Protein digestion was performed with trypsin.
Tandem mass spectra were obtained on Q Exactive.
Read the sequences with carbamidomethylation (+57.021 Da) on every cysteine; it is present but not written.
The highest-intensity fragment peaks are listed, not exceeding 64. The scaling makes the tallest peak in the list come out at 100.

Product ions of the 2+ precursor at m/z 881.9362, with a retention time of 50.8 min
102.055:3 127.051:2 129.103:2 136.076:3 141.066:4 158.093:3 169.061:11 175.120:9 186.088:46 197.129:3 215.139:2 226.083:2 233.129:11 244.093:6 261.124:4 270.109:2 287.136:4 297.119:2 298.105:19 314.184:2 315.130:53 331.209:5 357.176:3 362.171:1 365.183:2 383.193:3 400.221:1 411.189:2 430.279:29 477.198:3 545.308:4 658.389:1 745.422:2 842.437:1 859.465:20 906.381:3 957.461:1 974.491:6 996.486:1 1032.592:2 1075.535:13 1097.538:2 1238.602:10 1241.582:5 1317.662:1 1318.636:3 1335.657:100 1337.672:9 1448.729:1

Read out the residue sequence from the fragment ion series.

The 2+ precursor ion, m/z 881.9362, has neutral mass 1761.858 Da.

The y series goes from the C-terminus, and its starting value is water plus a proton (19.018):
y1 175.120: +156.102 = R
y ion 331.209: +156.089 = maybe R, or G + V; order not shown
y ion 430.279: +99.070 = V
y ion 545.308: +115.029 = D
y ion 658.389: +113.081 = L/I
y ion 745.422: +87.033 = S
y ion 859.465: +114.043 = N
y ion 974.491: +115.026 = D
y ion 1075.535: +101.044 = T
y ion 1238.602: +163.067 = Y
y ion 1335.657: +97.055 = P
y ion 1448.729: +113.072 = L/I
End of the y ladder to MH+: 314.14 = maybe Q + W; order not shown

b series (read from the N-terminus; start 1.007, a proton):
b2 186.088: +185.081 = maybe A + N, or G + Q; order not shown
b3 315.130: +129.042 = E

Reading, N- to C-terminus: [185.081]ELPYTDNSLDV[156.089]R (unresolved stretches are given as masses). Read L as L or I.

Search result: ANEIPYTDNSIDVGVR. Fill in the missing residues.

AN accounts for the 185.081 gap (calc. 185.080).
GV accounts for the 156.089 gap (calc. 156.090).
Total: 1761.853 Da calculated, 1761.858 Da from the precursor.

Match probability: 99%
Matched peaks: 175.120 is y1+ +R, 331.209 is y3+ +GV, 430.279 is y4+ +V, 545.308 is y5+ +D, 658.389 is y6+ +I, 745.422 is y7+ +S, 859.465 is y8+ +N, 974.491 is y9+ +D, 1075.535 is y10+ +T, 1238.602 is y11+ +Y, 1335.657 is y12+ +P, 1448.729 is y13+ +I, 186.088 is b2+ +AN, 315.130 is b3+ +E, 314.184 is y3-NH3+, 842.437 is y8-NH3+, 957.461 is y9-NH3+, 1318.636 is y12-NH3+, 169.061 is b2-NH3+, 297.119 is b3-H2O+, 298.105 is b3-NH3+, 411.189 is b4-NH3+, 158.093 is a2+, 287.136 is a3+, 226.083 is int(NE-H2O), 233.129 is int(PY-CO), 244.093 is int(NE), 261.124 is int(PY), 357.176 is int(NEI), 362.171 is int(PYT), 477.198 is int(PYTD), 102.055 is immonium E, 136.076 is immonium Y